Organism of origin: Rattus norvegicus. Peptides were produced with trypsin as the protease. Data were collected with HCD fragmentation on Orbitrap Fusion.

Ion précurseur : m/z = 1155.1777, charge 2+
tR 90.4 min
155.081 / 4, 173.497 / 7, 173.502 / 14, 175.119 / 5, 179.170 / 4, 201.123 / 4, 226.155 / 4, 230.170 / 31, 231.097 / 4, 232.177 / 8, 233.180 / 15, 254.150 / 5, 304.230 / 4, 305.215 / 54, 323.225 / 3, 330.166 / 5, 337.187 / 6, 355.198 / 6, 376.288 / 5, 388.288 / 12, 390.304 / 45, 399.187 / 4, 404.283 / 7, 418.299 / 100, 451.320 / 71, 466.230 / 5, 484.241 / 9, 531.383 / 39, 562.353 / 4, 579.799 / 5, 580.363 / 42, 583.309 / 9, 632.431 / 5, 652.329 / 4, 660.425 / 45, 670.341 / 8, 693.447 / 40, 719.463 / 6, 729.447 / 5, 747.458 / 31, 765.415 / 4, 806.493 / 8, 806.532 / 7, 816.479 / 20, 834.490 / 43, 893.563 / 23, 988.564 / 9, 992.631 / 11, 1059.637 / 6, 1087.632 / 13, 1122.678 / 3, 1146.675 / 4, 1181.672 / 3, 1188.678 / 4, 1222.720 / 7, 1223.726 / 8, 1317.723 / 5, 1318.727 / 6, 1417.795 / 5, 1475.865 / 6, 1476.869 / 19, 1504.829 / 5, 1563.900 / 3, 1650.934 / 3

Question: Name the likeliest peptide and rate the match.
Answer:
1. (tmtpro)-ILESSPGVTEVSIIEK(tmtpro) | 0.99

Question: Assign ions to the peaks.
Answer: 418.299 -> b1 | 451.320 -> y1 | 305.215 -> intact tag | 660.425 -> b3 | 390.304 -> a1 | 834.490 -> b5 | 580.363 -> y2 | 693.447 -> y3 | 531.383 -> b2 | 747.458 -> b4 | 893.563 -> y5 | 816.479 -> b5-H2O | 1087.632 -> b8 | 992.631 -> y6 | 484.241 -> int PGVTE | 583.309 -> int PGVTEV | 988.564 -> b7 | 806.493 -> a5 | 1223.726 -> y8 iso1 | 806.532 -> y4 | 1222.720 -> y8 | 1475.865 -> y11 | 355.198 -> int PGVT | 1059.637 -> a8 | 1318.727 -> b10 iso1 | 719.463 -> a4 | 632.431 -> a3 | 729.447 -> b4-H2O | 1317.723 -> b10 | 330.166 -> int LES | 254.150 -> int PGV | 155.081 -> int PG | 562.353 -> y2-H2O | 231.097 -> int TE | 1188.678 -> b9 | 201.123 -> int VT

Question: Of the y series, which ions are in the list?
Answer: y1, y2, y3, y4, y5, y6, y8 and y11.

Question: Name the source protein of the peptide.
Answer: Tubulin polyglutamylase complex subunit 2 (Tpgs2, Q6AXS8), residues 26 to 41; the same sequence is also encoded elsewhere (other genes: 1).

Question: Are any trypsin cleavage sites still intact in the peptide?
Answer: No, none.